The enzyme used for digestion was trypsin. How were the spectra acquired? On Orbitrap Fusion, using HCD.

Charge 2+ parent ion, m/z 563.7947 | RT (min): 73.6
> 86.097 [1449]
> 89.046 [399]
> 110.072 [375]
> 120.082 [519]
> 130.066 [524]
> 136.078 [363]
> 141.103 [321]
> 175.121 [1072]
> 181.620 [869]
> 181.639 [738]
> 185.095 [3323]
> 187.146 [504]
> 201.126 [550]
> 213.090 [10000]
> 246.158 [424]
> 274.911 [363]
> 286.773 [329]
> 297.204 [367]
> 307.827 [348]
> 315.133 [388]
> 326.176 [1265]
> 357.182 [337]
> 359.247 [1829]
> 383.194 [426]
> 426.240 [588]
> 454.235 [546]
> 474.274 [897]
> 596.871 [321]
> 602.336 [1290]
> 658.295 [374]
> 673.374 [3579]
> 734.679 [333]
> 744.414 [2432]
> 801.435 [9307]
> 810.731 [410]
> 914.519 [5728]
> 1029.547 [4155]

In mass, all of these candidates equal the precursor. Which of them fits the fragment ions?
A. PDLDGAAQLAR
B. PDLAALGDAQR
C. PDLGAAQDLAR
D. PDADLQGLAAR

The peptide is PDLGAAQDLAR (C).

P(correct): 99%
Annotated peaks:
- 86.097: immonium L/I
- 175.121: y1
- 185.095: a2
- 213.090: b2
- 246.158: y2
- 315.133: int. AQD
- 326.176: b3
- 357.182: int. QDL
- 359.247: y3
- 383.194: b4
- 426.240: a5
- 454.235: b5
- 474.274: y4
- 602.336: y5
- 673.374: y6
- 744.414: y7
- 801.435: y8
- 914.519: y9
- 1029.547: y10